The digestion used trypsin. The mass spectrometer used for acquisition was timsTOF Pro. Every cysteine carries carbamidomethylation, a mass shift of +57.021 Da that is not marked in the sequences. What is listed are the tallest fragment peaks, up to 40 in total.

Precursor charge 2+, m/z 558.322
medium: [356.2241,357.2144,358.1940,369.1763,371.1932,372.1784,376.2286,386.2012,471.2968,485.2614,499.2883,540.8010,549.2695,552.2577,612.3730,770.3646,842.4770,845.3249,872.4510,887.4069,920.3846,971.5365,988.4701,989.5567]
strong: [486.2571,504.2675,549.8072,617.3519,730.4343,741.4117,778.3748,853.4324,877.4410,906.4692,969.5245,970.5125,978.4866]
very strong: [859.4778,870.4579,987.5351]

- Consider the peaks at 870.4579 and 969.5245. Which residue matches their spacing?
  A difference of 99.0666 is observed; it matches valine (V), residue mass 99.0684.

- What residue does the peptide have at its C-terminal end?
  Lysine, i.e. K.

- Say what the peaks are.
  504.27 y4, 617.35 y5, 730.43 y6, 859.48 y7, 987.54 y8, 386.20 b3, 499.29 b4, 612.37 b5, 741.41 b6, 870.46 b7, 969.52 b8, 485.26 b8++, 357.21 y3-H2O, 358.19 y3-NH3, 486.26 y4-H2O, 970.51 y8-NH3, 369.18 b3-NH3, 853.43 b7-NH3, 549.81 prec-NH3++, 371.19 int QEL, 372.18 int IEE

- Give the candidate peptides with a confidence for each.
  KQELIEEVK
Posterior probability: 99%

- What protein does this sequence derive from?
  Lysine--tRNA ligase (XAT740_LOCUS18124, A0A814NPG5, Adineta ricciae), residues 122 to 130 (other genes whose proteins hold it: 22).

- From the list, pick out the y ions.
  y4, y5, y6, y7 and y8.